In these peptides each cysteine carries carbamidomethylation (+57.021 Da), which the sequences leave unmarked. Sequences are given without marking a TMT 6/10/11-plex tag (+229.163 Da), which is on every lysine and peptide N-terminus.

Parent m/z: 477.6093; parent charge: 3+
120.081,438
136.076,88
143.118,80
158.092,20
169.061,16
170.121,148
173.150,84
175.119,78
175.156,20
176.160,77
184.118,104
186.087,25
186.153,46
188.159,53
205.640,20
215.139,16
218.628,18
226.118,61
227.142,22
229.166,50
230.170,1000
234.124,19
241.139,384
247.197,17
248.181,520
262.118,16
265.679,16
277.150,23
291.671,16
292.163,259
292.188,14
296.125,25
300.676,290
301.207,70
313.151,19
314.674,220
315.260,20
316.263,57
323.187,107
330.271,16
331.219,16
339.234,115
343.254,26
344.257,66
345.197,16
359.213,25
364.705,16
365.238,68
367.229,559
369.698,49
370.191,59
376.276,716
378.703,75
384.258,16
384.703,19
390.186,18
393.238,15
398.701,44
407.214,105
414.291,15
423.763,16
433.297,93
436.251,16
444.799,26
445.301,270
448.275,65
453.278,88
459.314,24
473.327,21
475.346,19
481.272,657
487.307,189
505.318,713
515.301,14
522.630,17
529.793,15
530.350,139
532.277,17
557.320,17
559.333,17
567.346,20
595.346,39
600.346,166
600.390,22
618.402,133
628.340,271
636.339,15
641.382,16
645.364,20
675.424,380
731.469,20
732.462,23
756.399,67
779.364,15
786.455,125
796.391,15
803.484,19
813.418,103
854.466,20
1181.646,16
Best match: HNFQGIEK [0.99]
Molecular formula: C59[13C]8H105N15[15N]2O17; Calculated mass: 1429.8083 Da; Mass error: -1.6 ppm; Backbone bonds with an ion: 7 of 7; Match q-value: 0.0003; Source protein: Exocyst complex component 2 (EXOC2, Q96KP1); Location: 736-743; Taxon: Homo sapiens; Neutral mass: 1429.806 Da; Order taken from the database: none
Interpreted peaks: 120.081 -> imm(F) | 158.092 -> internal QG-CO | 184.118 -> b1++ | 186.087 -> internal QG | 230.170 -> tag ion | 234.124 -> internal NF-CO | 241.139 -> b2++ | 262.118 -> internal NF | 314.674 -> b3++ | 339.234 -> a1 | 367.229 -> b1 | 369.698 -> b4-H2O++ | 370.191 -> b4-NH3++ | 376.276 -> y1 | 378.703 -> b4++ | 393.238 -> y5-H2O++ | 398.701 -> b5-NH3++ | 407.214 -> b5++ | 453.278 -> a2 | 481.272 -> b2 | 487.307 -> y2-H2O | 505.318 -> y2 | 600.346 -> a3 | 600.390 -> y3-H2O | 618.402 -> y3 | 628.340 -> b3 | 675.424 -> y4 | 756.399 -> b4 | 786.455 -> y5-NH3 | 796.391 -> b5-NH3 | 803.484 -> y5 | 813.418 -> b5

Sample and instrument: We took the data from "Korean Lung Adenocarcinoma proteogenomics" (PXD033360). Sample origin: Homo sapiens. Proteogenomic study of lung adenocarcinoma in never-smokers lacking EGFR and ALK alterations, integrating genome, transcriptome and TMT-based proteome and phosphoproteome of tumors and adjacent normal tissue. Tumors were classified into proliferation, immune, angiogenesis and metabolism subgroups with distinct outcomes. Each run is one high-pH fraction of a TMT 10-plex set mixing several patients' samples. Sample conditions: material: lung tissue; clinical group: never-smoker lung adenocarcinoma without EGFR or ALK alteration; extract: tryptic peptides, high-pH reversed-phase fraction, global proteome; fraction: 22. Enzymatic digestion was performed using trypsin. Spectra were recorded on Q Exactive using HCD fragmentation.